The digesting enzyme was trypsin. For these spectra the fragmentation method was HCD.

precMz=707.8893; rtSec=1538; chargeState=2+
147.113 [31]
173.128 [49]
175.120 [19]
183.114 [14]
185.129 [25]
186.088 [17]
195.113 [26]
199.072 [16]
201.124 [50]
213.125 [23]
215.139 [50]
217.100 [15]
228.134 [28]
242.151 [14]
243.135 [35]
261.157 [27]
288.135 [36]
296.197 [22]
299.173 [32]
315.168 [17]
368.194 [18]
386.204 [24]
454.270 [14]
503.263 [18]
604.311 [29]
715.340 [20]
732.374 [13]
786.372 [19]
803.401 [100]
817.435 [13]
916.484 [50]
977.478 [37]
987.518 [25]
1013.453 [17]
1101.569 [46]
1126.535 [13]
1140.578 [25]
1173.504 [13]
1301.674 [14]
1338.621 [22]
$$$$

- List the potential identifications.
  ISINALAQTNQNK
Assignment confidence: almost certain, 99%
Competing matches: nothing close

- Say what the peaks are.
  - 147.113: y1
- 173.128: a2
- 183.114: b2-H2O
- 185.129: internal-AL
- 186.088: internal-NA
- 201.124: b2
- 228.134: internal-IN
- 261.157: y2
- 296.197: b3-H2O
- 299.173: internal-INA
- 315.168: internal-SIN
- 386.204: internal-SINA
- 503.263: y4
- 604.311: y5
- 715.340: y6-NH3
- 732.374: y6
- 786.372: y7-NH3
- 803.401: y7
- 916.484: y8
- 987.518: y9
- 1101.569: y10
- 1301.674: y12

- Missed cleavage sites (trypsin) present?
  There are none.

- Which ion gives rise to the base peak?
  Peak m/z 803.401 -> y7: the last 7 residues (AQTNQNK), charge 1+.